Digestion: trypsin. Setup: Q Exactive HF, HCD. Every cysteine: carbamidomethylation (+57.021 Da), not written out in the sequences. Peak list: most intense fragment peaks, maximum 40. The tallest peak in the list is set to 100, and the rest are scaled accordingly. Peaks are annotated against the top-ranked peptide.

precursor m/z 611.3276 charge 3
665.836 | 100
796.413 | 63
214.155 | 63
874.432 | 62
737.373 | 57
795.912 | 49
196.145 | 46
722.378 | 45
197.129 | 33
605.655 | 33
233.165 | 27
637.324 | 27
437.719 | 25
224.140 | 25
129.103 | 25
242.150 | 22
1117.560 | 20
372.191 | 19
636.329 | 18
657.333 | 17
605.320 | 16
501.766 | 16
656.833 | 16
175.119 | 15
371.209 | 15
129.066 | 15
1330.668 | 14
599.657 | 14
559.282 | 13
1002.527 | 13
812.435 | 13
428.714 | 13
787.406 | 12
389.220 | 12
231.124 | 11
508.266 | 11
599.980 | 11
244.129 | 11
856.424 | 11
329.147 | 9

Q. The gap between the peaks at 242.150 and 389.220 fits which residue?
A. Taking the difference yields 147.070, in agreement with phenylalanine (F), residue mass 147.068.

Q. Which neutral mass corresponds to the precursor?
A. 1830.961 Da. Working: subtract the proton mass 1.00728 from the m/z, then multiply by 3.

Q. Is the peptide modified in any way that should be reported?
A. No, none to report.

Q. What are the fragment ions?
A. 175.119: y1; 508.266: y3; 636.329: y4; 737.373: y5; 874.432: y6; 437.719: y6^2; 1002.527: y7; 501.766: y7^2; 1117.560: y8; 559.282: y8^2; 637.324: y10^2; 1330.668: y11; 665.836: y11^2; 722.378: y12^2; 795.912: y13^2; 242.150: b2; 389.220: b3; 856.424: y6-18; 428.714: y6-18^2; 656.833: y11-18^2; 787.406: y13-17^2; 224.140: b2-18; 371.209: b3-18; 372.191: b3-17; 812.435: b8-18; 214.155: a2; 605.320: prec-18^3; 605.655: prec-17^3; 244.129: internal DK; 329.147: internal GGVD; 657.333: y11-18^2 isotope; 796.413: y13^2 isotope

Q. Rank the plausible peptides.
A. QIFLGGVDKHTQFWR
Conf.: firm, 99%

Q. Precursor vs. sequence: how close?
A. The calculated m/z equals 611.3249; accordingly, the error equals +4.4 ppm.